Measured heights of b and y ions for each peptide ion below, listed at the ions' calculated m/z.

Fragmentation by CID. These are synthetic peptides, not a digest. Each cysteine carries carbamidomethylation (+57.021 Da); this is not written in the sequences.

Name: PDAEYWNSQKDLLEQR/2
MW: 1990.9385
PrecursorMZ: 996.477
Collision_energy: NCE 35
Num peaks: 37
284.1241 8 b3+
303.1775 87 y2+
413.1667 58 b4+
432.2201 90 y3+
515.2880 5 y8++
545.3042 136 y4+
576.2300 76 b5+
610.2725 12 b10++
615.8255 9 y10++
658.3882 439 y5+
667.7860 11 b11++
708.8651 31 y11++
724.3281 6 b12++
762.3093 98 b6+
773.4152 400 y6+
780.8701 10 b13++
790.3968 274 y12++
845.3914 30 b14++
854.9181 93 y13++
876.3522 70 b7+
890.4366 999 y14++
901.5101 196 y7+
909.4207 27 b15++
947.9501 71 y15++
1029.5687 153 y8+
1091.4429 72 b9+
1116.6007 308 y9+
1219.5378 115 b10+
1230.6437 424 y10+
1334.5648 327 b11+
1416.7230 430 y11+
1447.6488 98 b12+
1560.7329 119 b13+
1579.7864 152 y12+
1689.7755 186 b14+
1779.8661 4 y14+
1817.8341 53 b15+

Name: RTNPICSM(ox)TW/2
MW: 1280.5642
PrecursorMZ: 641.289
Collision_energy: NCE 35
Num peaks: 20
205.0972 165 y1+
258.1561 54 b2+
306.1448 413 y2+
372.1990 588 b3+
415.2029 14 b7++
453.1802 109 y3+
469.2518 28 b4+
488.7206 44 b8++
539.2444 925 b9++
540.2123 445 y4+
582.3358 999 b5+
700.2429 608 y5+
742.3665 925 b6+
813.3270 25 y6+
829.3985 208 b7+
910.3798 510 y7+
976.4339 612 b8+
1024.4226 61 y8+
1077.4816 678 b9+
1125.4703 3 y9+

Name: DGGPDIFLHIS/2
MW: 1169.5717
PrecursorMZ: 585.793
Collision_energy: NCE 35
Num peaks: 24
173.0557 5 b2+
219.1339 56 y2+
230.0771 29 b3+
327.1299 21 b4+
356.1928 274 y3+
365.2183 25 y6++
442.1569 76 b5+
469.2769 208 y4+
471.2582 484 y8++
476.7298 120 b9++
499.7689 194 y9++
528.2797 75 y10++
533.2719 123 b10++
555.2409 481 b6+
616.3453 999 y5+
702.3093 121 b7+
729.4294 129 y6+
815.3934 195 b8+
844.4564 40 y7+
941.5091 96 y8+
952.4523 204 b9+
998.5306 18 y9+
1055.5520 1 y10+
1065.5364 25 b10+

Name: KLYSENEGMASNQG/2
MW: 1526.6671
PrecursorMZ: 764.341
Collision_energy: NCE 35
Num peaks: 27
242.1863 11 b2+
318.1408 20 y3+
405.1729 112 y4+
405.2496 112 b3+
476.2100 106 y5+
492.2816 29 b4+
526.7395 5 b9++
562.2581 4 b10++
605.7740 61 b11++
607.2504 48 y6+
621.3243 64 b5+
662.7955 143 b12++
664.2719 115 y7+
726.8248 999 b13++
735.3672 54 b6+
793.3145 28 y8+
864.4098 113 b7+
907.3574 70 y9+
921.4312 79 b8+
1036.4000 43 y10+
1052.4717 307 b9+
1123.4320 368 y11+
1123.5088 368 b10+
1210.5409 115 b11+
1286.4954 34 y12+
1324.5837 103 b12+
1399.5795 49 y13+

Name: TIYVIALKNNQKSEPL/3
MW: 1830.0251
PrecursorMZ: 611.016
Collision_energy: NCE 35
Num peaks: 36
215.1390 35 b2+
229.1547 26 y2+
287.1658 1 y5++
351.1951 2 y6++
358.1973 1 y3+
378.2024 24 b3+
408.2165 2 y7++
445.2293 1 y4+
451.7891 7 b8++
465.2380 6 y8++
477.2708 23 b4+
529.2855 30 y9++
573.3243 23 y5+
585.8275 58 y10++
590.3548 31 b5+
621.3461 40 y11++
629.8613 12 b11++
661.3920 12 b6+
677.8881 146 y12++
693.9088 3 b12++
701.3828 5 y6+
727.4223 116 y13++
737.4248 6 b13++
774.4760 12 b7+
801.9461 149 b14++
808.9540 999 y14++
815.4258 6 y7+
850.4725 47 b15++
865.4960 5 y15++
902.5710 2 b8+
929.4687 8 y8+
1016.6139 2 b9+
1057.5636 1 y9+
1130.6569 1 b10+
1258.7155 1 b11+
1354.7689 1 y12+

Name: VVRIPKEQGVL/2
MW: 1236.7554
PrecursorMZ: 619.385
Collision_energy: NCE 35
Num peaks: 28
199.1441 45 b2+
231.1703 48 y2+
283.1947 13 b5++
288.1918 5 y3+
337.1976 17 y6++
347.2421 27 b6++
355.2452 552 b3+
411.7634 63 b7++
416.2504 65 y4+
442.2660 5 y8++
468.3293 951 b4+
475.7927 209 b8++
504.3035 254 b9++
520.3166 110 y9++
545.2930 542 y5+
553.8376 999 b10++
565.3820 121 b5+
569.8508 67 y10++
673.3879 33 y6+
693.4770 385 b6+
770.4407 268 y7+
822.5196 333 b7+
883.5247 129 y8+
950.5782 86 b8+
1007.5997 101 b9+
1039.6259 59 y9+
1106.6681 18 b10+
1138.6942 4 y10+

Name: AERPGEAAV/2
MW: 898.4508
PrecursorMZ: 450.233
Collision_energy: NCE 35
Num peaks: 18
189.1234 44 y2+
201.0870 15 b2+
256.1348 1 b5++
260.1605 36 y3+
320.6561 2 b6++
350.1928 3 y7++
356.1747 26 b7++
357.1881 177 b3+
389.2031 21 y4+
391.6932 999 b8++
454.2408 1 b4+
511.2623 7 b5+
543.2773 146 y6+
640.3049 100 b6+
699.3784 41 y7+
711.3420 130 b7+
782.3792 357 b8+
828.4210 1 y8+

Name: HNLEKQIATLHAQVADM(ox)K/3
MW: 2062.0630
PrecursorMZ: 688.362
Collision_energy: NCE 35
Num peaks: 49
205.0912 3 y3++
247.6215 2 b4++
252.1091 67 b2+
290.1440 3 y5++
294.1482 205 y2+
354.1733 5 y6++
365.1932 19 b3+
375.6983 21 b6++
409.1751 38 y3+
432.2403 14 b7++
458.2213 65 y8++
480.2122 59 y4+
494.2358 66 b4+
514.7633 27 y9++
518.2827 15 b9++
565.2872 69 y10++
574.8248 90 b10++
579.2807 39 y5+
622.3307 71 b5+
643.3542 232 b11++
657.3477 117 y12++
678.8727 308 b12++
707.3392 40 y6+
721.3770 24 y13++
742.9020 93 b13++
750.3893 17 b6+
778.3763 141 y7+
785.4245 76 y14++
792.4363 144 b14++
827.9548 102 b15++
849.9458 76 y15++
863.4734 32 b7+
885.4683 999 b16++
906.4879 199 y16++
915.4353 139 y8+
934.5105 45 b8+
958.9860 84 b17++
963.5093 139 y17++
1028.5193 32 y9+
1035.5582 29 b9+
1129.5670 29 y10+
1148.6422 50 b10+
1200.6041 20 y11+
1285.7012 2 b11+
1313.6882 4 y12+
1356.7383 3 b12+
1441.7468 3 y13+
1484.7969 3 b13+
1583.8652 1 b14+

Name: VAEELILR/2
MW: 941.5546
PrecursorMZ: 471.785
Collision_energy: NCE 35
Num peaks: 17
171.1128 243 b2+
175.1190 98 y1+
257.6892 7 y4++
288.2030 365 y2+
300.1554 90 b3+
322.2105 1 y5++
386.7318 133 y6++
401.2871 349 y3+
422.2504 40 y7++
429.1980 122 b4+
514.3712 279 y4+
542.2820 182 b5+
643.4138 357 y5+
655.3661 148 b6+
768.4502 105 b7+
772.4564 999 y6+
843.4935 176 y7+

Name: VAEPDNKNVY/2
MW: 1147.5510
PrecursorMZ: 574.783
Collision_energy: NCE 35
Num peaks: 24
171.1128 96 b2+
182.0812 275 y1+
281.1496 49 y2+
300.1554 269 b3+
376.6823 6 y6++
377.6901 2 b7++
395.1925 9 y3+
397.2082 7 b4+
425.2087 122 y7++
434.7116 151 b8++
484.2458 999 b9++
489.7300 230 y8++
512.2351 31 b5+
523.2875 14 y4+
525.2485 12 y9++
626.2780 48 b6+
637.3304 40 y5+
752.3574 10 y6+
754.3730 49 b7+
849.4101 719 y7+
868.4159 286 b8+
967.4843 919 b9+
978.4527 68 y8+
1049.4899 5 y9+

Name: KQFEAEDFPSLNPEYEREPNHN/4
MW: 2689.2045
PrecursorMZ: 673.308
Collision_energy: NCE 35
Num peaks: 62
241.1113 1 y4++
256.1245 1 y6+++
257.1608 1 b2+
267.1396 1 b4++
270.1197 1 y2+
299.1387 1 y7+++
302.6581 1 b5++
353.4932 1 y8+++
367.1794 4 b6++
383.6832 1 y6++
396.5074 1 y9+++
404.2292 6 b3+
424.6929 31 b7++
428.8583 7 y10+++
448.2045 1 y7++
466.8726 5 y11+++
481.2154 3 y4+
498.2271 85 b8++
504.5673 3 y12+++
529.7361 6 y8++
533.2719 15 b4+
533.5780 15 y13+++
546.7535 28 b9++
565.9289 789 y14+++
590.2695 12 b10++
604.3090 18 b5+
614.9517 66 y15+++
642.7838 93 y10++
646.8115 29 b11++
653.2940 12 y16+++
694.3252 2 b17+++
696.3082 5 y17+++
699.8053 84 y11++
703.8329 23 b12++
733.3515 25 b6+
737.3394 1 b18+++
752.3594 1 b13++
756.3473 33 y12++
763.0015 1 y19+++
769.6903 2 b19+++
799.8633 108 y13++
816.8807 3 b14++
848.3785 999 b7+
848.3897 999 y14++
853.3909 75 b21+++
895.4017 3 y7+
898.4123 2 b15++
921.9239 20 y15++
962.9336 1 b16++
979.4374 25 y16++
995.4469 173 b8+
1043.9587 2 y17++
1058.4650 1 y8+
1079.4773 1 y18++
1105.5055 1 b18++
1179.5317 1 b10+
1187.5076 1 y9+
1217.5327 1 y20++
1279.5828 1 b21++
1284.5603 1 y10+
1292.6157 1 b11+
1406.6587 1 b12+

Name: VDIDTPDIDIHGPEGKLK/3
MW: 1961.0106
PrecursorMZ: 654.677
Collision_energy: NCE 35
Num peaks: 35
215.1026 71 b2+
260.1969 1 y2+
328.1867 54 b3+
336.2080 2 y6++
364.7187 5 y7++
433.2481 10 y8++
443.2137 76 b4+
445.3133 15 y4+
489.7902 97 y9++
544.2613 115 b5+
547.3036 33 y10++
574.3559 5 y5+
603.8457 65 y11++
641.3141 9 b6+
646.3119 11 b12++
661.3591 6 y12++
671.4086 5 y6+
694.8383 1 b13++
709.8856 751 y13++
728.4301 28 y7+
756.3410 11 b7+
760.4094 412 y14++
817.9229 945 y15++
851.9178 4 b16++
865.4890 252 y8+
869.4251 4 b8+
874.4649 999 y16++
908.4598 12 b17++
931.9783 255 y17++
978.5731 12 y9+
984.4520 13 b9+
1093.6000 1 y10+
1097.5361 4 b10+
1206.6841 4 y11+
1234.5950 1 b11+